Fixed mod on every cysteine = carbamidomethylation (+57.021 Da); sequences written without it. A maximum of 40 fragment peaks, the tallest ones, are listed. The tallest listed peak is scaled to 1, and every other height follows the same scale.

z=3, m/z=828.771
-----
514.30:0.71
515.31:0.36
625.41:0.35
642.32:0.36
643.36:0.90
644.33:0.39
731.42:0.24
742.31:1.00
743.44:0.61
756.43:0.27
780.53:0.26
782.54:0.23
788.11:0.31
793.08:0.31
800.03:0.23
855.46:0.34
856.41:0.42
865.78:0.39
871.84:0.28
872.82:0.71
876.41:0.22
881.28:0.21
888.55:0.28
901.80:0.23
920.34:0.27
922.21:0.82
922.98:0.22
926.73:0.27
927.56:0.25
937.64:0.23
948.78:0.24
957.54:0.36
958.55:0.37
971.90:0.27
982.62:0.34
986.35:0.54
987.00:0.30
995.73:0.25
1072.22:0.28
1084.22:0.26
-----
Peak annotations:
- 514.30: y5
- 642.32: b7
- 643.36: y6
- 644.33: y6 iso1
- 742.31: y7
- 743.44: y7 iso1
- 855.46: y8
- 865.78: y17^2+
- 871.84: b18^2+
- 922.21: y18^2+
- 971.90: y19^2+
- 982.62: b10
- 986.35: b20^2+
- 1084.22: b22^2+
Top candidate: DGAVSLVINLGS[+27.9949]GAFEAIVEPVNGK - less likely

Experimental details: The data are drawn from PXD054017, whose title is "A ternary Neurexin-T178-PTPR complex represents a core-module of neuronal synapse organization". The study's record names Mus musculus and Rattus norvegicus. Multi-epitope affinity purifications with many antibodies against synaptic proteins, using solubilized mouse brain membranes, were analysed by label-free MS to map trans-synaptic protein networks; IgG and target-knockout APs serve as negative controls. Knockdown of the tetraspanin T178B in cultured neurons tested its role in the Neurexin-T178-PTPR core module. Sample conditions: material: brain membrane fraction; treatment: affinity purification with anti-NRX3; method: Orbitrap Elite, CID top10. The sample was digested using trypsin. Low-resolution MS/MS; allow 0.5 m/z on fragment masses.